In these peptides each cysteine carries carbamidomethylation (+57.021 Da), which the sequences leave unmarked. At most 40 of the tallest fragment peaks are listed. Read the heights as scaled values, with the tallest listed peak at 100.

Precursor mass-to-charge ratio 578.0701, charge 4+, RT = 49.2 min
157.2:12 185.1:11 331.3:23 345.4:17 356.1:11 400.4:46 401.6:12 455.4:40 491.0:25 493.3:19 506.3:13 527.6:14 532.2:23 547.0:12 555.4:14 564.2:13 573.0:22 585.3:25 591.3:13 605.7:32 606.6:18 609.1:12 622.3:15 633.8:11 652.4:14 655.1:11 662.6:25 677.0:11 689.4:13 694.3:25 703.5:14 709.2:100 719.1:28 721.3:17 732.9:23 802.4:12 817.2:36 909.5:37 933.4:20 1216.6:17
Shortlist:
* IAPEEHPVLLTEAPLNPKANR (firm, 99%)
Chemical formula: C103H169N29O31
Theoretical neutral mass: 2308.2539 Da
Error: -1.1 ppm
Cleavages seen: 12 of 20
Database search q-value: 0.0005
Source protein: Actin, aortic smooth muscle-like (LOC110073536, A0A6J0SU20)
Species: Pogona vitticeps
Order not shown by the fragments: E5-H6, P7-V8, P14-N16, P17-R21
Peak labels: a(2) or y(1)-H2O at 157.2, b(2) at 185.1, y(8)^2+ at 455.4, y(9)^2+ at 491.0, y(10)^2+ at 555.4, y(5) at 585.3, y(11)^2+ at 605.7, y(17)^3+ at 633.8, y(12)^2+ at 662.6, y(18)^3+ at 677.0, y(19)^3+ at 709.2, y(13)^2+ at 719.1, y(20)^3+ at 732.9, y(15)^2+ at 817.2, y(8) at 909.5

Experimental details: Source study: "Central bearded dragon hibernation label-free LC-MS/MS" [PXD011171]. The sample was taken from Pogona vitticeps. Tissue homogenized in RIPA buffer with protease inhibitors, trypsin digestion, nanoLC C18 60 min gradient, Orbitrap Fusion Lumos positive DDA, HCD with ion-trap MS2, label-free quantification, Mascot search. Digestion protease: trypsin. Instrument used: Orbitrap Fusion Lumos. Fragment m/z values are accurate only to about 0.5.